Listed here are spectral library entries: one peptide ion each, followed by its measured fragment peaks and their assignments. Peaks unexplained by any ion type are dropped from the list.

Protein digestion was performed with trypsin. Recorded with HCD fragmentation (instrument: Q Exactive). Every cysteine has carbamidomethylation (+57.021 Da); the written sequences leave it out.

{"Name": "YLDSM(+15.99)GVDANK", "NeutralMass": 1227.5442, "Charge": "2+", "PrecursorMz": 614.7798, "masses": [129.102, 130.086, 136.075, 147.112, 203.066, 229.118, 235.073, 244.129, 249.159, 261.154, 272.123, 277.154, 315.166, 332.091, 332.192, 350.102, 392.180, 407.124, 430.191, 447.219, 479.210, 546.287, 603.308, 686.344, 750.346, 773.378, 837.377, 888.403, 934.391, 952.403, 1001.483, 1065.494], "heights": [124, 23, 999, 48, 15, 21, 19, 34, 675, 81, 19, 108, 13, 22, 116, 21, 44, 23, 16, 130, 12, 30, 140, 30, 39, 81, 89, 216, 23, 192, 30, 28], "annotation": ["y1-H2O", "y1-NH3", "imm. Y", "y1", "int DS", "int LD", "int SM(+15.99)", "y2-NH3", "a2", "y2", "int GVD", "b2", "y3-NH3", "int DSM(+15.99)-H2O", "y3", "int DSM(+15.99)", "b3", "int DSM(+15.99)G", "y4-NH3", "y4", "b4", "y5", "y6", "y7-CH4SO", "y7", "y8-CH4SO", "y8", "y9-CH4SO", "y9-H2O", "y9", "y10-CH4SO", "y10"]}
Posterior probability: 0.99